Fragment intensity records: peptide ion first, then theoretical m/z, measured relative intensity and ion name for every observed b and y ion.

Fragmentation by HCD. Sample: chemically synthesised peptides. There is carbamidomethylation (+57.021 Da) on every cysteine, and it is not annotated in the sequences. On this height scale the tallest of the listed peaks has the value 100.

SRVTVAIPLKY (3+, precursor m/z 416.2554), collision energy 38
182.081	3	y1+
244.140	8	b2+
260.660	16	y4++
310.176	51	y2+
343.209	3	b3+
423.260	10	y3+
444.257	22	b4+
520.313	26	y4+
543.325	44	b5+
614.362	100	b6+
633.397	1	y5+
727.446	3	b7+

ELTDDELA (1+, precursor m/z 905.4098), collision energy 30
203.139	23	y2+
243.134	100	b2+
344.182	26	b3+
459.209	34	b4+
574.235	87	b5+
703.278	87	b6+
816.362	25	b7+

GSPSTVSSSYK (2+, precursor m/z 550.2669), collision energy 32
145.061	7	b2+
147.113	5	y1+
286.140	3	y5++
310.176	4	y2+
329.146	1	b4+
397.208	3	y3+
478.240	100	y9++
484.240	6	y4+
571.272	23	y5+
670.341	18	y6+
771.388	34	y7+
858.420	47	y8+
955.473	18	y9+

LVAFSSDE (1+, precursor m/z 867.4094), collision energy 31
148.060	12	y1+
213.160	72	b2+
263.087	28	y2+
284.197	100	b3+
350.119	23	y3+
431.265	10	b4+
437.151	37	y4+
518.297	5	b5+
584.220	16	y5+
655.257	11	y6+
720.356	3	b7+

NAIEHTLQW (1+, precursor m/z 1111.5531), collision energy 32
186.087	11	b2+
299.171	18	b3+
333.156	5	y2+
428.214	13	b4+
565.273	56	b5+
666.321	100	b6+
684.346	39	y5+
779.405	31	b7+
907.463	42	b8+

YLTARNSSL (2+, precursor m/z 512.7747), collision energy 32
132.102	4	y1+
219.134	3	y2+
277.155	10	b2+
576.310	3	y5+
605.341	1	b5+
647.347	14	y6+
719.383	1	b6+
748.395	100	y7+
806.416	2	b7+
861.479	15	y8+
893.448	4	b8+

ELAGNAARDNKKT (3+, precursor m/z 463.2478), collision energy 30
243.134	7	b2+
381.217	4	y6++
416.735	15	y7++
452.254	36	y8++
509.275	30	y9++
537.786	78	y10++
573.305	100	y11++
629.847	5	y12++
761.426	9	y6+
832.464	9	y7+
898.438	3	b9+
903.501	3	y8+

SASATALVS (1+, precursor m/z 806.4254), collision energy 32
159.076	20	b2+
246.108	18	b3+
317.146	20	b4+
418.193	38	b5+
489.230	100	b6+
602.314	60	b7+
701.383	15	b8+

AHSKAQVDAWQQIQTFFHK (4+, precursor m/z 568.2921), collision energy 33
147.113	24	y1+
209.103	42	b2+
284.172	45	y2+
296.135	10	b3+
365.517	38	b10+++
408.204	16	b11+++
419.214	11	b8++
424.230	7	b4+
431.240	31	y3+
454.733	55	b9++
495.267	7	b5+
547.773	100	b10++
578.309	22	y4+
611.802	66	b11++
623.326	14	b6+
675.831	48	b12++
679.356	75	y5+
717.370	9	y11++
722.394	26	b7+
732.373	8	b13++
807.415	85	y6+
837.421	16	b8+
908.458	54	b9+
920.499	43	y7+
1031.529	16	y17++
1048.557	14	y8+
1094.538	21	b10+
1222.596	11	b11+